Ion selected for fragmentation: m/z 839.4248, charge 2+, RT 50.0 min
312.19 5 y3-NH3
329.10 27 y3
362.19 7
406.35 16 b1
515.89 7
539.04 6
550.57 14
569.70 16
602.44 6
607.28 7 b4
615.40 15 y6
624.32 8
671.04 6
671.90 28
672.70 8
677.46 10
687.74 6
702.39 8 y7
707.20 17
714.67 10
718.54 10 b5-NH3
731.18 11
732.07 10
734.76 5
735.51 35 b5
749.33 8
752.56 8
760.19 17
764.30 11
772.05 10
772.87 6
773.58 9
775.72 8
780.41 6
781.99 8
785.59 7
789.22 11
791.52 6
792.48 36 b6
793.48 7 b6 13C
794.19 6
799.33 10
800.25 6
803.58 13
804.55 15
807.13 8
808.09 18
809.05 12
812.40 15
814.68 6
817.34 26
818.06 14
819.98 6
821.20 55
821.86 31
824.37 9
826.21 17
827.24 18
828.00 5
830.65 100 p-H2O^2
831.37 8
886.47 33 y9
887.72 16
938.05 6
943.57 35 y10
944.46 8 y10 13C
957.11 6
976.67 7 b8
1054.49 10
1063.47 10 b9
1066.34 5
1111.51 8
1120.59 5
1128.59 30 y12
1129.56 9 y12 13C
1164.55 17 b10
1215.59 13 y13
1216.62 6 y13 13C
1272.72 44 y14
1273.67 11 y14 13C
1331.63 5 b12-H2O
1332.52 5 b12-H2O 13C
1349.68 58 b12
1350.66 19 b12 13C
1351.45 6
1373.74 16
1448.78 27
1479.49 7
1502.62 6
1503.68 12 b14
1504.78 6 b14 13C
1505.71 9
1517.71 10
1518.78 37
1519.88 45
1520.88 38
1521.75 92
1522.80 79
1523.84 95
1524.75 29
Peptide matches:
- [TMTpro]-TGSGQGPSSTGQPGR, 0.99
PTMs: a TMTpro tag on the N-terminus | Formula: C61[13C]7H113N21[15N]2O26 | Precursor mass error: -3.1 ppm | Bond coverage: 11 of 14 | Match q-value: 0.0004 | From protein: Protein AHNAK2 (AHNAK2, Q8IVF2) | Protein's organism: Homo sapiens | Measured neutral mass: 1676.835 Da

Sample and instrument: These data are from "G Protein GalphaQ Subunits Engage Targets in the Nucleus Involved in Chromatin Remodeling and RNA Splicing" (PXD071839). Source organism: Homo sapiens. Experimental condition: strain: HEK293A; material: cells; extract: streptavidin pulldown of biotinylated proteins; multiplexed conditions: Galphaq(Q209L)-TurboID, Galphaq(wild type)-TurboID, TurboID-CaaX control. The proteins underwent trypsin digestion. The spectra come from Orbitrap Fusion, and fragmentation was by CID. Fragment tolerance: 0.5 m/z.